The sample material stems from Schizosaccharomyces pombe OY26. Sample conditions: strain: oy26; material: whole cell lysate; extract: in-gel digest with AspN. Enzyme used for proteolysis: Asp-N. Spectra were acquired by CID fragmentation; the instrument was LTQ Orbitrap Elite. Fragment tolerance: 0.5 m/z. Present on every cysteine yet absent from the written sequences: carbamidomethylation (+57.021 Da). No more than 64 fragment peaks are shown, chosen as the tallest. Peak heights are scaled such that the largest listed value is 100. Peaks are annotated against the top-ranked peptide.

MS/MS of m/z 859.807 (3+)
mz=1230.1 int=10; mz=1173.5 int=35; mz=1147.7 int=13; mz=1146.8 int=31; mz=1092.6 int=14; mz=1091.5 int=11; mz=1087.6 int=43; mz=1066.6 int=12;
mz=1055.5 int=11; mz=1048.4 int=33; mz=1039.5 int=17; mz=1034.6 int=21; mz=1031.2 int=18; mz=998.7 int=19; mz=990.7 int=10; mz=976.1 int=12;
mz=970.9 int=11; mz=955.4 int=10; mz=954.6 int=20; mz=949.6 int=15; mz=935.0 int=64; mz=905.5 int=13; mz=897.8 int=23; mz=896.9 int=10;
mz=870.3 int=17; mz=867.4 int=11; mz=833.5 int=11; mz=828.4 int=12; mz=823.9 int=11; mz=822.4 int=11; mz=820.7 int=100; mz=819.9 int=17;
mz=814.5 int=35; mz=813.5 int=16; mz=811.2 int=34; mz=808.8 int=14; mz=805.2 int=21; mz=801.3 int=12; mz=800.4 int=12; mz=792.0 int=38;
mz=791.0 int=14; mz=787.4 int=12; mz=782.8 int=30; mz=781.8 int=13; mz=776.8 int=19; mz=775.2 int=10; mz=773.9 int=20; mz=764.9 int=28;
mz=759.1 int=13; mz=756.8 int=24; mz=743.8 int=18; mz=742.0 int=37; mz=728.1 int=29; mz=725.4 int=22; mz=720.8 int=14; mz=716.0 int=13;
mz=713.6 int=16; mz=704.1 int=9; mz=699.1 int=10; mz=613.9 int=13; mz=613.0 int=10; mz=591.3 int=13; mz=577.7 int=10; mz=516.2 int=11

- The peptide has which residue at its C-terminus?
  That is threonine (T).

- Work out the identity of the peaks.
  - b12²⁺, 613.0
- b22³⁺, 782.8
- b16²⁺, 813.5
- y15²⁺, 820.7
- y7-NH3, 822.4
- b8, 867.4
- b17²⁺, 870.3
- b18²⁺, 935.0
- b19²⁺, 998.7
- b20²⁺, 1048.4
- y9, 1066.6
- b21²⁺, 1091.5
- y21²⁺, 1146.8
- b22²⁺, 1173.5

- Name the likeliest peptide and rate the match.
    DAVPKKLDASKASSLNLEKVSYLT - 99%

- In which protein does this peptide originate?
  Transaldolase (tal1, O42700), residues 256 to 279.

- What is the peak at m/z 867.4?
  The ion observed at m/z 867.4 is b8. It represents the first 8 residues (DAVPKKLD), charge 1+.

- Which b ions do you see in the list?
  b8, b12, b16, b17, b18, b19, b20, b21 and b22.

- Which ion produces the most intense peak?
  The peak at m/z 820.7 comes from y15²⁺, that is, the last 15 residues (SKASSLNLEKVSYLT), charge 2+.